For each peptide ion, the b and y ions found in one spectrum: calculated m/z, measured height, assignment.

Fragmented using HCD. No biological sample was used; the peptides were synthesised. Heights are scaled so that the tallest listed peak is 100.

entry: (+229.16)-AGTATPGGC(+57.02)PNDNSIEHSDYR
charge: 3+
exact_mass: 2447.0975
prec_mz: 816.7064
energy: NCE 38
peaks:
  175.119: 10.0  # y1
  301.207: 6.0  # b1
  338.182: 100.0  # y2
  339.154: 3.0  # y5(2+)
  358.229: 4.0  # b2
  403.675: 3.0  # y6(2+)
  453.209: 4.0  # y3
  459.276: 15.0  # b3
  503.733: 2.0  # y8(2+)
  530.314: 40.0  # b4
  540.241: 13.0  # y4
  560.755: 2.0  # y9(2+)
  618.268: 2.0  # y10(2+)
  631.361: 95.0  # b5
  675.289: 2.0  # y11(2+)
  677.300: 25.0  # y5
  723.816: 12.0  # y12(2+)
  785.435: 8.0  # b7
  803.831: 1.0  # y13(2+)
  806.343: 20.0  # y6
  842.457: 21.0  # b8
  909.379: 4.0  # y16(2+)
  919.427: 9.0  # y7
  1002.488: 27.0  # b9
  1006.459: 10.0  # y8
  1055.969: 2.0  # b19(2+)
  1120.502: 10.0  # y9
  1213.583: 1.0  # b11
  1235.529: 5.0  # y10
  1328.610: 2.0  # b12
  1349.572: 4.0  # y11
  1446.624: 8.0  # y12

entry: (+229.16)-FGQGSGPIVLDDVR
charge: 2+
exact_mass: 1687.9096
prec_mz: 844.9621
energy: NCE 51
peaks:
  175.119: 82.0  # y1
  274.187: 100.0  # y2
  377.239: 17.0  # b1
  389.214: 7.0  # y3
  434.260: 14.0  # b2
  562.319: 10.0  # b3
  619.340: 8.0  # b4
  706.372: 10.0  # b5
  763.394: 20.0  # b6
  860.446: 1.0  # b7

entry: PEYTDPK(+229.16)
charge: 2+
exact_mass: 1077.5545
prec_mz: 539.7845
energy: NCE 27
peaks:
  227.103: 44.0  # b2
  376.276: 4.0  # y1
  390.166: 18.0  # b3
  426.737: 7.0  # y5(2+)
  473.328: 100.0  # y2
  491.214: 6.0  # b4
  588.355: 21.0  # y3
  606.241: 43.0  # b5
  689.403: 25.0  # y4
  852.466: 38.0  # y5
  981.509: 6.0  # y6

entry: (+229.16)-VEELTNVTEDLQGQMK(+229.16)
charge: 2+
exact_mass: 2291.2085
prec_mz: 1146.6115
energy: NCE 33
peaks:
  329.239: 57.0  # b1
  376.276: 84.0  # y1
  458.281: 58.0  # b2
  507.316: 54.0  # y2
  587.324: 100.0  # b3
  635.375: 20.0  # y3
  692.396: 98.0  # y4
  700.408: 75.0  # b4
  801.456: 49.0  # b5
  820.455: 37.0  # y5
  915.498: 61.0  # b6
  933.539: 86.0  # y6
  1014.567: 72.0  # b7
  1048.566: 30.0  # y7
  1115.615: 17.0  # b8
  1177.608: 24.0  # y8
  1244.657: 18.0  # b9
  1278.656: 54.0  # y9
  1359.684: 38.0  # b10
  1377.724: 9.0  # y10
  1472.768: 9.0  # b11
  1491.767: 15.0  # y11
  1592.815: 8.0  # y12

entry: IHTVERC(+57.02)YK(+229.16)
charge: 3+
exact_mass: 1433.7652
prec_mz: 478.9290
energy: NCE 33
peaks:
  251.150: 22.0  # b2
  352.198: 2.0  # b3
  376.276: 4.0  # y1
  428.239: 4.0  # y4(2+)
  492.760: 2.0  # y5(2+)
  539.339: 2.0  # y2
  542.295: 17.0  # y6(2+)
  592.818: 100.0  # y7(2+)
  661.348: 10.0  # y8(2+)
  699.370: 2.0  # y3

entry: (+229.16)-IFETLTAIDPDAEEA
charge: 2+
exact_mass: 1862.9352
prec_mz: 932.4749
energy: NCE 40
peaks:
  219.098: 4.0  # y2
  343.254: 70.0  # b1
  490.323: 40.0  # b2
  619.365: 90.0  # b3
  631.257: 6.0  # y6
  720.413: 100.0  # b4
  833.497: 53.0  # b5
  934.545: 49.0  # b6
  1005.582: 28.0  # b7
  1118.666: 6.0  # b8
  1233.693: 12.0  # b9

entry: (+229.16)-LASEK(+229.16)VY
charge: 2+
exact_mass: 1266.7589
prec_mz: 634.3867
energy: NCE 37
peaks:
  343.254: 97.0  # b1
  414.291: 56.0  # b2
  494.316: 100.0  # b5(2+)
  501.323: 25.0  # b3
  543.850: 77.0  # b6(2+)
  630.366: 48.0  # b4
  638.407: 50.0  # y3
  767.450: 18.0  # y4
  854.482: 44.0  # y5
  925.519: 92.0  # y6

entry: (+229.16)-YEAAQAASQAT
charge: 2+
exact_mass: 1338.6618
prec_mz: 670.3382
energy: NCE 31
peaks:
  120.066: 6.2  # y1
  191.103: 7.8  # y2
  319.161: 3.1  # y3
  393.234: 4.7  # b1
  406.193: 3.1  # y4
  522.276: 10.9  # b2
  593.313: 37.5  # b3
  664.350: 59.3  # b4
  792.409: 100.0  # b5
  863.446: 76.5  # b6
  934.483: 62.5  # b7
  1021.515: 29.7  # b8
  1149.574: 6.2  # b9